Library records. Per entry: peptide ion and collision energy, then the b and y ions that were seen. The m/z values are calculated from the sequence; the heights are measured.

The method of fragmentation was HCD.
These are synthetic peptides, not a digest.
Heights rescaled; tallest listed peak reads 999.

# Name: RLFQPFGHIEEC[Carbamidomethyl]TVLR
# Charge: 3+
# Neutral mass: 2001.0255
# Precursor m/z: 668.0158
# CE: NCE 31
     peak_mz     Relative        label
     175.119          298         y(1)
     273.163           81      b(4)^2+
     288.203           36         y(2)
     321.690           53      b(5)^2+
     395.224           27      b(6)^2+
     417.261           61         b(3)
     488.319           46         y(4)
     492.264          758      b(8)^2+
     545.319          418         b(4)
     548.806          128      b(9)^2+
     578.793          139      y(9)^2+
     607.303           97     y(10)^2+
     613.327          164     b(10)^2+
     648.350          206         y(5)
     677.849          101     b(11)^2+
     729.364          108     y(12)^2+
     757.864           28     b(12)^2+
     777.392          346         y(6)
     789.441          179         b(6)
     808.388           42     b(13)^2+
     846.462          696         b(7)
     906.435          999         y(7)
     914.464           43     b(15)^2+
     983.521          218         b(8)
    1019.519          548         y(8)
    1156.578           28         y(9)
    1213.599          112        y(10)

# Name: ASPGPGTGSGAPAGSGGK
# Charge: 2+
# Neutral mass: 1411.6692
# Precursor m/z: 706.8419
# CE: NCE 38
     peak_mz     Relative        label
     147.113           85         y(1)
     159.076           57         b(2)
     204.134           99         y(2)
     256.129           85         b(3)
     261.156          208         y(3)
     313.151          160         b(4)
     348.188          152         y(4)
     405.209          257         y(5)
     410.203           61         b(5)
     467.225           27         b(6)
     476.246           57         y(6)
     550.770          583     y(14)^2+
     573.299          999         y(7)
     579.281          192     y(15)^2+
     627.807          572     y(16)^2+
     644.336          122         y(8)
     671.323           36     y(17)^2+
     701.358          275         y(9)
     788.390          211        y(10)
     845.411          491        y(11)
     946.459          175        y(12)
    1003.480          199        y(13)
    1100.533          155        y(14)
    1157.555          157        y(15)

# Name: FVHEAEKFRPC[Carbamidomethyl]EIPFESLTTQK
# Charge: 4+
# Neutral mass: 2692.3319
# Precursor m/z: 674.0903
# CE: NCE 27
     peak_mz     Relative        label
     147.113           97         y(1)
     239.137           19      y(4)^2+
     247.144           41         b(2)
     257.126           17      b(4)^2+
     275.171           90         y(2)
     295.679           22      y(5)^2+
     376.219          151         y(3)
     384.203          152         b(3)
     477.267          409         y(4)
     510.910          228     b(12)^3+
     513.246          108         b(4)
     525.777          419      y(9)^2+
     548.605          101     b(13)^3+
     572.799           20      b(9)^2+
     580.956           91     b(14)^3+
     584.283           73         b(5)
     590.351          144         y(5)
     621.325           25     b(10)^2+
     677.383          536         y(6)
     701.340           33     b(11)^2+
     713.325           63         b(6)
     765.862          780     b(12)^2+
     775.382           23     y(13)^2+
     806.425          415         y(7)
     816.406           28     y(20)^3+
     822.404          999     b(13)^2+
     841.420           95         b(7)
     870.930           57     b(14)^2+
     944.464          181     b(15)^2+
     953.494          212         y(8)
    1008.985           79     b(16)^2+
    1050.547          252         y(9)
    1052.501           79     b(17)^2+
    1144.590           30         b(9)

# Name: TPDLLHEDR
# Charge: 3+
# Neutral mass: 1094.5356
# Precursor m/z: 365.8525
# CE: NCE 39
     peak_mz     Relative        label
     175.119          999         y(1)
     199.108           74         b(2)
     278.627          625      y(4)^2+
     290.146          396         y(2)
     335.169          140      y(5)^2+
     391.711           41      y(6)^2+
     419.188          599         y(3)
     449.225           73      y(7)^2+
     556.247          809         y(4)
     669.331          360         y(5)
     782.416          111         y(6)
     897.442          145         y(7)

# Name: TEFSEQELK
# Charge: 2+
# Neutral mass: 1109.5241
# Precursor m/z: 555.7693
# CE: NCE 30
     peak_mz     Relative        label
     147.113          119         y(1)
     231.098          691         b(2)
     260.197           72         y(2)
     367.190           11      y(6)^2+
     378.166           29         b(3)
     389.239           44         y(3)
     440.724           63      y(7)^2+
     517.298           70         y(4)
     646.341           81         y(5)
     733.373          380         y(6)
     880.441          999         y(7)
    1009.484           59         y(8)

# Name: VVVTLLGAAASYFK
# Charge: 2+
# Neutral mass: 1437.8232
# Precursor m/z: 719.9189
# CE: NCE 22
     peak_mz     Relative        label
     147.113          115         y(1)
     199.144          353         b(2)
     298.213          109         b(3)
     399.260          118         b(4)
     512.344          309         b(5)
     544.277          116         y(4)
     615.314          108         y(5)
     625.428          327         b(6)
     686.351          233         y(6)
     757.388          220         y(7)
     814.409          999         y(8)
     927.493          446         y(9)
    1040.578          134        y(10)
    1141.625          118        y(11)
    1240.694          167        y(12)

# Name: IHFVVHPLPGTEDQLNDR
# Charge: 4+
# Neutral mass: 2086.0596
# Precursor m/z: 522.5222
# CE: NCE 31
     peak_mz     Relative        label
     175.119          311         y(1)
     251.150          461         b(2)
     290.146          125         y(2)
     367.211           65      b(6)^2+
     380.683           44      y(6)^2+
     398.219          110         b(3)
     404.189          999         y(3)
     415.737          124      b(7)^2+
     472.279          256      b(8)^2+
     497.287           73         b(4)
     517.273          837         y(4)
     549.316          214     b(10)^2+
     596.355           78         b(5)
     599.840          142     b(11)^2+
     629.307           69     y(11)^2+
     645.331          254         y(5)
     664.362          219     b(12)^2+
     721.875          102     b(13)^2+
     733.414          136         b(6)
     760.358          223         y(6)
     785.904          102     b(14)^2+
     943.551          294         b(8)